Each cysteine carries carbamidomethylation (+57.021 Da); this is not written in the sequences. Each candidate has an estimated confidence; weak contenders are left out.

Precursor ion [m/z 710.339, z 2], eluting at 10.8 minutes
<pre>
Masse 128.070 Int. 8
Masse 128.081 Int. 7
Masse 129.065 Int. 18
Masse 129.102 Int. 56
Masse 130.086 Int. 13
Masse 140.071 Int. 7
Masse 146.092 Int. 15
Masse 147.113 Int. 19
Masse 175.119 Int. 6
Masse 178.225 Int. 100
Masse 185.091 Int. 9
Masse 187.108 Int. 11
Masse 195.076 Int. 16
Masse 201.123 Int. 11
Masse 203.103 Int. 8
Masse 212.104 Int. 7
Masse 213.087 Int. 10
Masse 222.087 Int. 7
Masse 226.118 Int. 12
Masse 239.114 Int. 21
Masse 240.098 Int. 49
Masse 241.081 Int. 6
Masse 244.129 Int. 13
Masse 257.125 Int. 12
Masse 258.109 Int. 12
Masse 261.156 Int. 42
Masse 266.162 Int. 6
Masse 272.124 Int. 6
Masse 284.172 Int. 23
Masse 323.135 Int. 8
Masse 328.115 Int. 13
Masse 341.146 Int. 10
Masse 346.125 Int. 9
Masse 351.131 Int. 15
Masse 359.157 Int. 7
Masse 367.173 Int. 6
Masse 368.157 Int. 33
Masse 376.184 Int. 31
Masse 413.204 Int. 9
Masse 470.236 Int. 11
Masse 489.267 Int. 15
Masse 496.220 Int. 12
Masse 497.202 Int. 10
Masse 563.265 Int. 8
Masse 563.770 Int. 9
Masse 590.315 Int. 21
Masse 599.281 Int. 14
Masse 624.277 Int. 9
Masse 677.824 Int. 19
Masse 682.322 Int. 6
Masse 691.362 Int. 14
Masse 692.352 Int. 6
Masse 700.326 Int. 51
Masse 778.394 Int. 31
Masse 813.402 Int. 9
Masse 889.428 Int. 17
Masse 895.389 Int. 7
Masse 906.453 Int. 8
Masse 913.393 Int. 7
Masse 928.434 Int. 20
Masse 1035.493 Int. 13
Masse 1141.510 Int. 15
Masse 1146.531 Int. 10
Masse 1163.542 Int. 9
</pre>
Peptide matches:
1. QQQEQSTTLDNK: almost certain, 99%
Mods: none
Chemical formula: C56H94N18O25
Theoretical neutral mass: 1418.6638 Da
Matched intensity: 50%
Assignments:
* 129.102 = y1-H2O
* 240.098 = b2-NH3
* 261.156 = y2
* 368.157 = b3-NH3
* 778.394 = y7
* 376.184 = y3
* 239.114 = b2-H2O
* 590.315 = y5
* 147.113 = y1
* 889.428 = y8-NH3
* 1141.510 = b10-H2O
* 489.267 = y4
* 691.362 = y6
* 130.086 = y1-NH3
* 1035.493 = y9
* 244.129 = y2-NH3
* 257.125 = b2
* 496.220 = b4-H2O
* 258.109 = QE internal
* 497.202 = b4-NH3
* 1146.531 = y10-NH3
* 624.277 = b5-H2O
* 185.091 = TT-H2O internal
* 906.453 = y8
* 203.103 = TT internal
* 359.157 = y3-NH3
* 913.393 = b8-H2O
* 367.173 = b3-H2O

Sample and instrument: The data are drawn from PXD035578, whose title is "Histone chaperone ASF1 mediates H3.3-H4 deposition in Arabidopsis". This sample is of Arabidopsis thaliana origin. Recorded for this sample: strain: Col-0; method: IP-MS, 140 min gradient, Orbitrap. Proteins were proteolysed with trypsin. Tandem mass spectra were obtained by HCD.